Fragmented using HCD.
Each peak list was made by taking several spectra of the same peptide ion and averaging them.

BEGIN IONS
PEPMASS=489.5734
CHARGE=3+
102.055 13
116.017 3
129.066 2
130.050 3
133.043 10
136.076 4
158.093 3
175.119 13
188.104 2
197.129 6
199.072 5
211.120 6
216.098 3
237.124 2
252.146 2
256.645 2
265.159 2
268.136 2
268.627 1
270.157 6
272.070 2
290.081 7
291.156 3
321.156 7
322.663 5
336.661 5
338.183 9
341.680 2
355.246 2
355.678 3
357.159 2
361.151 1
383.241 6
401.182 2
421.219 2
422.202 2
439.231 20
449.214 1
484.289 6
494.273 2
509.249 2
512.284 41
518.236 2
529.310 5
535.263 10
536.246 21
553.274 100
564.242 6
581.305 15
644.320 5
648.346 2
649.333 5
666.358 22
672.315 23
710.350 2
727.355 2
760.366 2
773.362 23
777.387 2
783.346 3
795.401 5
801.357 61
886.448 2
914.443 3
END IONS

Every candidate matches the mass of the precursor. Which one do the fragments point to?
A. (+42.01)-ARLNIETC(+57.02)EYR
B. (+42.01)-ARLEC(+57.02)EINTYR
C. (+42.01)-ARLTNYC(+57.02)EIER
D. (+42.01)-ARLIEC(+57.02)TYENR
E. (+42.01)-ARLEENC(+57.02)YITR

B = (+42.01)-ARLEC(+57.02)EINTYR.

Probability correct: 99%
Labelled peaks:
m/z 102.055: imm(E)
m/z 133.043: imm(C(cam))
m/z 136.076: imm(Y)
m/z 158.093: y1-NH3
m/z 175.119: y1
m/z 188.104: internal NT-CO
m/z 216.098: internal NT
m/z 252.146: b2-H2O
m/z 256.645: b4++
m/z 268.136: y4-H2O++
m/z 268.627: y4-NH3++
m/z 270.157: b2
m/z 272.070: internal EC(+57.02)-H2O
m/z 290.081: internal EC(+57.02)
m/z 321.156: y2-NH3
m/z 336.661: b5++
m/z 338.183: y2
m/z 355.246: a3
m/z 383.241: b3
m/z 401.182: b6++
m/z 421.219: y3-H2O
m/z 422.202: y3-NH3
m/z 439.231: y3
m/z 449.214: b7-NH3++
m/z 484.289: a4
m/z 494.273: b4-H2O
m/z 512.284: b4
m/z 535.263: y4-H2O
m/z 536.246: y4-NH3
m/z 553.274: y4
m/z 644.320: a5
m/z 648.346: y5-H2O
m/z 649.333: y5-NH3
m/z 666.358: y5
m/z 672.315: b5
m/z 773.362: a6
m/z 777.387: y6-H2O
m/z 783.346: b6-H2O
m/z 795.401: y6
m/z 801.357: b6
m/z 886.448: a7
m/z 914.443: b7